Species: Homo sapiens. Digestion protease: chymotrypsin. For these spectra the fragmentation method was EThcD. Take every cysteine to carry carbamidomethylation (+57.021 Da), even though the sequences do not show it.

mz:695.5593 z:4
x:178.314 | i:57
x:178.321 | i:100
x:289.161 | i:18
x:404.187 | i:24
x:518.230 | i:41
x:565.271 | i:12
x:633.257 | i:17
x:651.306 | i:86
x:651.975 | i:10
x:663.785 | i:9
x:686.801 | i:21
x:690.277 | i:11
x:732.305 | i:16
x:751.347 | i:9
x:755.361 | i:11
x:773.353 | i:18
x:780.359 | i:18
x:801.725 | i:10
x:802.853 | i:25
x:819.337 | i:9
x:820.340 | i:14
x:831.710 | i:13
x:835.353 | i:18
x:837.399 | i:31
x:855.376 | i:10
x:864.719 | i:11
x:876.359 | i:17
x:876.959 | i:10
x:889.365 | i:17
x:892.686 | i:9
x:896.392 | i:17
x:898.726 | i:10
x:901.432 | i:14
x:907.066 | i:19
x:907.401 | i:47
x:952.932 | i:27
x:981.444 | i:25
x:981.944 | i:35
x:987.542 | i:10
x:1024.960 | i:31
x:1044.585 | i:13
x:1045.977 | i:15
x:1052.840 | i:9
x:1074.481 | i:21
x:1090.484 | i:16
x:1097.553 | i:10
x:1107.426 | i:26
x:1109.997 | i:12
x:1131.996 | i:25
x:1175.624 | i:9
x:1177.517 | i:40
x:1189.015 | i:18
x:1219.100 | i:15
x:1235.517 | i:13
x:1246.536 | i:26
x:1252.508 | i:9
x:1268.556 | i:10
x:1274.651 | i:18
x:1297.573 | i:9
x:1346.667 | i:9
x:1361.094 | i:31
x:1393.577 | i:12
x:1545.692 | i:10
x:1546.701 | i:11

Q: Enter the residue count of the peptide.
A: Residues: 24.

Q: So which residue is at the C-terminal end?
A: Tryptophan (W).

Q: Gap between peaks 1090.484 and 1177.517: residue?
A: Delta = 87.033; match: serine (S) (residue mass 87.032).

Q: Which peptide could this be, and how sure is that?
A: DRDNDGWLTSDPRKQCSKEDGGGW
Confidence in the match: almost certain, 99%

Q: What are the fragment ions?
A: 835.353 = y8, 732.305 = z7, 819.337 = z8 +S, 1107.426 = z10 +QC, 1235.517 = z11 +K, 896.392 = z16^2+, 952.932 = z17^2+ +L, 1045.977 = z18^2+ +W, 1074.481 = z19^2+ +G, 1131.996 = z20^2+ +D, 1189.015 = z21^2+ +N, 1246.536 = z22^2+ +D, 289.161 = c2 +DR, 404.187 = c3 +D, 518.230 = c4 +N, 633.257 = c5 +D, 690.277 = c6 +G, 876.359 = c7 +W, 1090.484 = c9 +LT, 1177.517 = c10 +S, 1545.692 = c13 +DPR, 773.353 = c13^2+, 837.399 = c14^2+ +K, 901.432 = c15^2+ +Q, 981.444 = c16^2+ +C, 1024.960 = c17^2+ +S, 864.719 = c23^3+, 820.340 = z8+1, 981.944 = c16^2+ 13C, 1546.701 = c13 13C

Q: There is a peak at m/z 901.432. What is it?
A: m/z 901.432 represents c15^2+, namely the first 15 residues (DRDNDGWLTSDPRKQ), charge 2+.

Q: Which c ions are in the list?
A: c2, c3, c4, c5, c6, c7, c9, c10, c13, c14, c15, c16, c17 and c23.

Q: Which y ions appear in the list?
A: y8.

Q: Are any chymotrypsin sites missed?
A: 2, located after W7 and L8.